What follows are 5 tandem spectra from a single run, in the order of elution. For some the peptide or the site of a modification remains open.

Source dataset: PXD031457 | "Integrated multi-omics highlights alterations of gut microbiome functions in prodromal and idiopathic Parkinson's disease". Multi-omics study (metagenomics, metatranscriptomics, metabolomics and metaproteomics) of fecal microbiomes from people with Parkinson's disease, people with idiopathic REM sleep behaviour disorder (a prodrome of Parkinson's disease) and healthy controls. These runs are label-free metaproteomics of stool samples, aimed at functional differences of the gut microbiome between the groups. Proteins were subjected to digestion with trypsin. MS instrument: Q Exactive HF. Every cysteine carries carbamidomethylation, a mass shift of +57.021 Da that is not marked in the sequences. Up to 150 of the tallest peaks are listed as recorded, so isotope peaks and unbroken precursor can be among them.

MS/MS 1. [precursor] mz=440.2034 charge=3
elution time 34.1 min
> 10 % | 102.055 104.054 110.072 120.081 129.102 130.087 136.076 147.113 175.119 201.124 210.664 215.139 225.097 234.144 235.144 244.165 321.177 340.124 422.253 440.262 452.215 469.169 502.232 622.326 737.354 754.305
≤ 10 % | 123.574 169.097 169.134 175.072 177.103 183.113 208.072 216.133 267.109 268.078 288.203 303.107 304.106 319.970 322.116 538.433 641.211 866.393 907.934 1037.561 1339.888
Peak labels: no assignments
Candidate: unknown

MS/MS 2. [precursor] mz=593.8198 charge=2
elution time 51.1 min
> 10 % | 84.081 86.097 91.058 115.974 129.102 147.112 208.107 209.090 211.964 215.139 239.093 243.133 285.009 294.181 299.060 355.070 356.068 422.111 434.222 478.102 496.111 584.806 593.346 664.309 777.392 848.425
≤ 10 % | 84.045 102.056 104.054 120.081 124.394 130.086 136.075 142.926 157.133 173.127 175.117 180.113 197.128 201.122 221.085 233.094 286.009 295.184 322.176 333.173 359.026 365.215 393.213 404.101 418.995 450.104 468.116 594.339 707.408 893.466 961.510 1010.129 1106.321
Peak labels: no assignments
Candidate: unknown

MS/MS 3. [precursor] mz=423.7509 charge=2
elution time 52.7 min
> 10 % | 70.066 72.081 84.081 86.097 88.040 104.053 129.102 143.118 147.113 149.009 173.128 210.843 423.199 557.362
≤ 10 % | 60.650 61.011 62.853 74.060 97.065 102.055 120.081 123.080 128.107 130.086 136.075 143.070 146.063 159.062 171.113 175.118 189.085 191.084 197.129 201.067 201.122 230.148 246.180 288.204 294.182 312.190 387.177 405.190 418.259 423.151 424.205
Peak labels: no assignments
Candidate: no peptide assigned

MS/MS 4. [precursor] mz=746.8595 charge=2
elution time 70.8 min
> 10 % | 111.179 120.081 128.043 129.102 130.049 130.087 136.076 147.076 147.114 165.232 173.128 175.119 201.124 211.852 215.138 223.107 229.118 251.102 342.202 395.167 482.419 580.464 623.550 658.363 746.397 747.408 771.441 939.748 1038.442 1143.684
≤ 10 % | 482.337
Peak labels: no assignments
Candidate: unknown

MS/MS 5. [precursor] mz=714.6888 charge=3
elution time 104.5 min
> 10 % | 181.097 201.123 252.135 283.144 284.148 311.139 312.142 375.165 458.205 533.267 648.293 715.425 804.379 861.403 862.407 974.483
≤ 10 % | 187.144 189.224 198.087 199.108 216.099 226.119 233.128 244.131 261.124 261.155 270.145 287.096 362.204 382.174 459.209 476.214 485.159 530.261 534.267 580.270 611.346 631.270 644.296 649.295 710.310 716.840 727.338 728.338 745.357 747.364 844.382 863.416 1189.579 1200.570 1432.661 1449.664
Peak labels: no assignments
Candidate: unknown